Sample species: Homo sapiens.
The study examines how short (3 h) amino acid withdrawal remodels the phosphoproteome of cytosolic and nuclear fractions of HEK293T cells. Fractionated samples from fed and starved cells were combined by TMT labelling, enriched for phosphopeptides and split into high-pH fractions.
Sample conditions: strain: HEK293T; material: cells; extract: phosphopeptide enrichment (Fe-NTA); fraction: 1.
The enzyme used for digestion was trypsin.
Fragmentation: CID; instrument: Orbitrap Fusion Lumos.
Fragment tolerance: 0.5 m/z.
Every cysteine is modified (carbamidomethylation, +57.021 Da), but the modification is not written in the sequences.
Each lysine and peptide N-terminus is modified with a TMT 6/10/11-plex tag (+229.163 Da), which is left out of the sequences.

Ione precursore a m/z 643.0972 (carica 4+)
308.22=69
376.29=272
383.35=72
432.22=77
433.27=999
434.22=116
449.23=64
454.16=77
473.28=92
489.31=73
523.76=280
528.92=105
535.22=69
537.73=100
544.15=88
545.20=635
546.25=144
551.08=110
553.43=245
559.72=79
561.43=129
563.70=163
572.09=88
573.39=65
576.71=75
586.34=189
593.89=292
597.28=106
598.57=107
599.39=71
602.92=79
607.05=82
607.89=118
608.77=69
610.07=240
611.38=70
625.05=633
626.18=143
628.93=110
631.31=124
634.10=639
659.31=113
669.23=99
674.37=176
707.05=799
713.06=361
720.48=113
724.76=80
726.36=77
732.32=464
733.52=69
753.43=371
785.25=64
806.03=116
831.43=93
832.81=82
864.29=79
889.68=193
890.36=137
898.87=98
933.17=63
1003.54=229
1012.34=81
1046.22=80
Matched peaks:
376.29: y_1
433.27: y_2
674.37: y_10 2+
724.76: y_11 2+
753.43: y_12 2+
864.29: b_5
732.32: b_11 2+
806.03: b_12 2+
898.87: b_14 2+
1012.34: b_16 2+
602.92: b_9-H2O 2+
659.31: b_10-H2O 2+
1003.54: b_16-H2O 2+
434.22: y_2 M+1
Matches:
- QLS[Phospho]PESLGTLQFGELNLGK: good
Chemical formula: C106[13C]8H188N25[15N]2O37P | Intensity explained: 29% | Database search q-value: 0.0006 | Organism: Homo sapiens | Precursor neutral mass: 2568.360 Da | Order not fixed by the main ion series: Q1-E5, S6-L7, L10-Q11, G13-E14, L15-N16